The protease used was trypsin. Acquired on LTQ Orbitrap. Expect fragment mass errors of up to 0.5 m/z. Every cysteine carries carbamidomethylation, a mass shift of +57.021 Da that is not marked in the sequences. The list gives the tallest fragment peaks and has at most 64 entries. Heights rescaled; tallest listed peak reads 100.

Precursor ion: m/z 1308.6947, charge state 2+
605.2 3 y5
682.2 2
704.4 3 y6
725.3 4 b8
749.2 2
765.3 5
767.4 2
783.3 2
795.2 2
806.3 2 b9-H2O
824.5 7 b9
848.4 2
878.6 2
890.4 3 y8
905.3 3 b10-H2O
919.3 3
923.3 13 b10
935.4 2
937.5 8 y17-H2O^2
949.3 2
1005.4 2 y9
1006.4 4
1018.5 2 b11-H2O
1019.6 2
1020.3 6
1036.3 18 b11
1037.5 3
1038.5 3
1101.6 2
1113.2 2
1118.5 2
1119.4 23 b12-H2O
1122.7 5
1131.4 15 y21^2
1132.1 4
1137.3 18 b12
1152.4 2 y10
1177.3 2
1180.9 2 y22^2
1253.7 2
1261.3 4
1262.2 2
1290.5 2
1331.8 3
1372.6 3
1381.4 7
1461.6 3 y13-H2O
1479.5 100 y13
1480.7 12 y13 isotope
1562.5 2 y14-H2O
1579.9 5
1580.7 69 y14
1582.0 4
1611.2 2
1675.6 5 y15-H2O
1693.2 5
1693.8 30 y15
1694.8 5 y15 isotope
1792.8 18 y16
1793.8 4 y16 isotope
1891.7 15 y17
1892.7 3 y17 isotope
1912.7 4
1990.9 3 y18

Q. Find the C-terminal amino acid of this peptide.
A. Lysine, i.e. K.

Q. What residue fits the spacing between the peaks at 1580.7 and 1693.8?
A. Gap of 113.1 observed, consistent with residue mass 113.1 for leucine or isoleucine (L/I).

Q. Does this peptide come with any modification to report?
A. No modifications to list.

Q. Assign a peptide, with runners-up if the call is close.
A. IAAVPSSVVVLTPETFDSVVLDETK [99%]